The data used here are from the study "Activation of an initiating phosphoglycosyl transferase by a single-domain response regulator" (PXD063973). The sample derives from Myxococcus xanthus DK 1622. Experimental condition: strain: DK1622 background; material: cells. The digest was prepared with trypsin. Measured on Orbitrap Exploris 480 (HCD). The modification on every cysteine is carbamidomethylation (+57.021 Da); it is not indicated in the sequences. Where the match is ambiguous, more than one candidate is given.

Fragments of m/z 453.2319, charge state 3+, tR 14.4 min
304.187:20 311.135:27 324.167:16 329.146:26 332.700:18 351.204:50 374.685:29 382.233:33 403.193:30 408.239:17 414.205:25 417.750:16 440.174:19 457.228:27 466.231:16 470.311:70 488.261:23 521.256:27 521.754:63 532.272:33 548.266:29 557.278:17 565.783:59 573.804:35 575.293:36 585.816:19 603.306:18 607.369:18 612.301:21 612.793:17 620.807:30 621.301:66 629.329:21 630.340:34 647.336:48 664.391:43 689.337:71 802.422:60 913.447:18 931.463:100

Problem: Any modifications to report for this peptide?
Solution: No, none.

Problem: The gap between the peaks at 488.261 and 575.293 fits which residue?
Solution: For a gap of 87.032, the match is serine (S), with residue mass 87.032.

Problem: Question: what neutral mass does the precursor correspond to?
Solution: 1356.674 Da. Working: subtract the proton mass 1.00728 from the m/z, then multiply by 3.

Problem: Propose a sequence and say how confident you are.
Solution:
1. VQAQELNSHFGK - secure

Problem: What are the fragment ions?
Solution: int. AQE-H2O = 311.135, int. AQE = 329.146, y3 = 351.204, y8-H2O(2+) = 457.228, y8(2+) = 466.231, y4 = 488.261, y9-H2O(2+) = 521.256, y9-NH3(2+) = 521.754, y5-H2O = 557.278, y10(2+) = 565.783, y5 = 575.293, y11-H2O(2+) = 620.807, y11-NH3(2+) = 621.301, y6 = 689.337, y7 = 802.422, y8-H2O = 913.447, y8 = 931.463

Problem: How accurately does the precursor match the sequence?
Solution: Theoretical m/z = 453.2335, thus error = -3.5 ppm.

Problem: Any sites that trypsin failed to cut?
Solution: No missed cleavages.